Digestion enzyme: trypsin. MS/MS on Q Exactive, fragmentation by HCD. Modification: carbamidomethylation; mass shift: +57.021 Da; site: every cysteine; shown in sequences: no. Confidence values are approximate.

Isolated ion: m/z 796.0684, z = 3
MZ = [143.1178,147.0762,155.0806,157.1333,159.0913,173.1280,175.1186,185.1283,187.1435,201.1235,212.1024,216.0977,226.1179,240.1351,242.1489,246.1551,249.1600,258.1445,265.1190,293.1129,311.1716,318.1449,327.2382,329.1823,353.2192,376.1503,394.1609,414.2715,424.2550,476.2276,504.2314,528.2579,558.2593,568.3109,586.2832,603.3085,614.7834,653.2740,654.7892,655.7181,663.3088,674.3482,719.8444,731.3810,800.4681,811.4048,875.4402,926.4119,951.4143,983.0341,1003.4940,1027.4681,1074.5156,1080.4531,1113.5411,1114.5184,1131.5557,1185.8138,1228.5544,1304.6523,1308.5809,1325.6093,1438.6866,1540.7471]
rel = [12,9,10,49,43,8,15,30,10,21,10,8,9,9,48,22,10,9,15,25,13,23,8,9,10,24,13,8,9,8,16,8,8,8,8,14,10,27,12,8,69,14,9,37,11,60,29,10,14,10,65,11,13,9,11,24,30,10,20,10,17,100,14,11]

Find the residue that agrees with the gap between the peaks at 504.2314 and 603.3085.
That is a gap of 99.0771, so it matches valine (V) (residue mass 99.0684).

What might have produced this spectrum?
- AIGLSLYETLPNSTDHAVEEAR - very strong, 98%

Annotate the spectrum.
175.12 y1, 246.16 y2, 504.23 y4, 603.31 y5, 674.35 y6, 811.40 y7, 1027.47 y9, 1114.52 y10, 1228.55 y11, 614.78 y11++, 1325.61 y12, 663.31 y12++, 1438.69 y13, 719.84 y13++, 185.13 b2, 242.15 b3, 586.28 y5-NH3, 1308.58 y12-NH3, 654.79 y12-NH3++, 424.26 b5-H2O, 157.13 a2, 173.13 int. LS-CO, 201.12 int. LS, 212.10 int. PN, 240.14 int. GLS-H2O, 258.14 int. GLS, 265.12 int. YE-CO, 293.11 int. YE, 376.15 int. YET-H2O, 394.16 int. YET

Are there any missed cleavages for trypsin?
There are none.

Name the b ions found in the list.
b2 and b3.

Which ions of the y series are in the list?
y1, y2, y4, y5, y6, y7, y9, y10, y11, y12 and y13.

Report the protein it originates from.
Xanthine phosphoribosyltransferase 1 (MMYC01_209652, A0A175VQH6), residues 62 to 83.